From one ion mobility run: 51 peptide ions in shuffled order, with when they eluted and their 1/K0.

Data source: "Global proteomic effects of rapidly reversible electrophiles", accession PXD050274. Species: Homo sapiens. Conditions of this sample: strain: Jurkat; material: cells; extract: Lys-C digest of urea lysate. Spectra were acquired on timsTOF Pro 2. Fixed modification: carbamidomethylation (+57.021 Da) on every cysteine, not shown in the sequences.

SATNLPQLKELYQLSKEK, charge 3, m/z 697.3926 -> 1/K0 0.942, RT 34.3 min
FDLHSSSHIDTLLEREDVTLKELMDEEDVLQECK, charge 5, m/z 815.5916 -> 1/K0 1.007, RT 45.3 min
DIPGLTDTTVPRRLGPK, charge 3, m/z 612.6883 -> 1/K0 0.869, RT 29.6 min
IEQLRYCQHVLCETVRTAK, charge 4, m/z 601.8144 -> 1/K0 0.876, RT 25.7 min
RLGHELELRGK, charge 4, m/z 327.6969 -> 1/K0 0.711, RT 17.4 min
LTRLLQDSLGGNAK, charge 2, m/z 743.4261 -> 1/K0 1.041, RT 26.9 min
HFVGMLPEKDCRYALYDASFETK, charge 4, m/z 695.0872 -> 1/K0 0.892, RT 32.6 min
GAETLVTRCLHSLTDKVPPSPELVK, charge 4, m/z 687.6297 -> 1/K0 0.983, RT 36.3 min
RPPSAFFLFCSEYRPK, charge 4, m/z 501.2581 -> 1/K0 0.794, RT 35.7 min
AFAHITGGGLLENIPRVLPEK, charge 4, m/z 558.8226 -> 1/K0 0.893, RT 38.8 min
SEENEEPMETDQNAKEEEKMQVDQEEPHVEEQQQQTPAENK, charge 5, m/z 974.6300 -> 1/K0 1.036, RT 23.4 min
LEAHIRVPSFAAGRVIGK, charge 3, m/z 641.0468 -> 1/K0 0.943, RT 30.1 min
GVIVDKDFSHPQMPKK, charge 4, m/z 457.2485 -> 1/K0 0.789, RT 23.2 min
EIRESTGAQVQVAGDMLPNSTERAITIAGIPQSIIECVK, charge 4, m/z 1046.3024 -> 1/K0 1.227, RT 44.3 min
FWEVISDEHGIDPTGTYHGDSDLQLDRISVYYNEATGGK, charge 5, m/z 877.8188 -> 1/K0 1.057, RT 41.6 min
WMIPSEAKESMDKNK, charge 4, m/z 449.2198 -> 1/K0 0.780, RT 26.3 min
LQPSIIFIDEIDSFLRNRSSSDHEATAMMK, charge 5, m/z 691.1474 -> 1/K0 0.937, RT 48.5 min
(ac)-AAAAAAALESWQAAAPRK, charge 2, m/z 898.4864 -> 1/K0 1.190, RT 44.6 min
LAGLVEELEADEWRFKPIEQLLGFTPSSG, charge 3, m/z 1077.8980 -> 1/K0 1.061, RT 56.3 min
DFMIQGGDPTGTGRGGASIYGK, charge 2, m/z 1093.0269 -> 1/K0 1.185, RT 30.8 min
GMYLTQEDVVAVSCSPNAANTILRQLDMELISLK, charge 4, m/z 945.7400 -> 1/K0 1.157, RT 55.0 min
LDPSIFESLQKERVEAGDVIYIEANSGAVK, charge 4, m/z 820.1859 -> 1/K0 1.045, RT 43.6 min
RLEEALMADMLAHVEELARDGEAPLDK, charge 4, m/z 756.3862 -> 1/K0 0.993, RT 49.5 min
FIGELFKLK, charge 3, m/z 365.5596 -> 1/K0 0.765, RT 36.8 min
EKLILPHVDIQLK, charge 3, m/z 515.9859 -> 1/K0 0.878, RT 34.8 min
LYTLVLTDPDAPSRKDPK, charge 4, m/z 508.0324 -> 1/K0 0.786, RT 29.6 min
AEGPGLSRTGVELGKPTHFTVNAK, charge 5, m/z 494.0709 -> 1/K0 0.858, RT 26.2 min
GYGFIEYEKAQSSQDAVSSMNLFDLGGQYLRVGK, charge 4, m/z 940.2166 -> 1/K0 1.127, RT 45.2 min
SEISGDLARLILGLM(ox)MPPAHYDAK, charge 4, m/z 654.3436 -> 1/K0 0.885, RT 48.0 min
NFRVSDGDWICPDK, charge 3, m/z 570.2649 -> 1/K0 0.785, RT 31.2 min
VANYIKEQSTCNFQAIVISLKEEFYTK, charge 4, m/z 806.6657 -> 1/K0 1.018, RT 45.5 min
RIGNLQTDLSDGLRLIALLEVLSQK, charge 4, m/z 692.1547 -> 1/K0 0.933, RT 56.6 min
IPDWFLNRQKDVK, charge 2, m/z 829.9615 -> 1/K0 1.092, RT 30.2 min
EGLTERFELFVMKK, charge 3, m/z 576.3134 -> 1/K0 0.846, RT 37.1 min
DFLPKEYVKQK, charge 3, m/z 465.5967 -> 1/K0 0.783, RT 24.9 min
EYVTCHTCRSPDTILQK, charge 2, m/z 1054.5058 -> 1/K0 1.166, RT 22.5 min
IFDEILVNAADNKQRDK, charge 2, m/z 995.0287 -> 1/K0 1.249, RT 30.8 min
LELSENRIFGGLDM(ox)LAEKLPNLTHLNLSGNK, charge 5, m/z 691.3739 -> 1/K0 0.990, RT 48.4 min
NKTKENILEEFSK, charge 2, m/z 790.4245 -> 1/K0 1.035, RT 27.1 min
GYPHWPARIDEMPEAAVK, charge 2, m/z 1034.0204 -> 1/K0 1.173, RT 32.0 min
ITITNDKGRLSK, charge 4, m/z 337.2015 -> 1/K0 0.703, RT 17.4 min
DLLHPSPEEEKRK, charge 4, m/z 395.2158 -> 1/K0 0.767, RT 18.7 min
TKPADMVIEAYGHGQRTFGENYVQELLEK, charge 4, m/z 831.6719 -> 1/K0 0.984, RT 40.1 min
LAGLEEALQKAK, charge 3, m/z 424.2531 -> 1/K0 0.759, RT 29.0 min
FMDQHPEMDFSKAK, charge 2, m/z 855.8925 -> 1/K0 1.103, RT 25.5 min
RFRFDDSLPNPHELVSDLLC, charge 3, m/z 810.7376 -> 1/K0 0.941, RT 45.6 min
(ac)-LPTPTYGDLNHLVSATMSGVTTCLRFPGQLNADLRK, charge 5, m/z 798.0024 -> 1/K0 1.031, RT 47.6 min
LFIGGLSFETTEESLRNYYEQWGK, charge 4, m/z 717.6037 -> 1/K0 0.925, RT 48.6 min
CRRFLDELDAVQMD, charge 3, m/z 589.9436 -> 1/K0 0.784, RT 35.3 min
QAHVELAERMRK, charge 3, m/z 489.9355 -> 1/K0 0.765, RT 16.7 min
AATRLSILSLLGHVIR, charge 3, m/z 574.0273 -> 1/K0 0.890, RT 44.1 min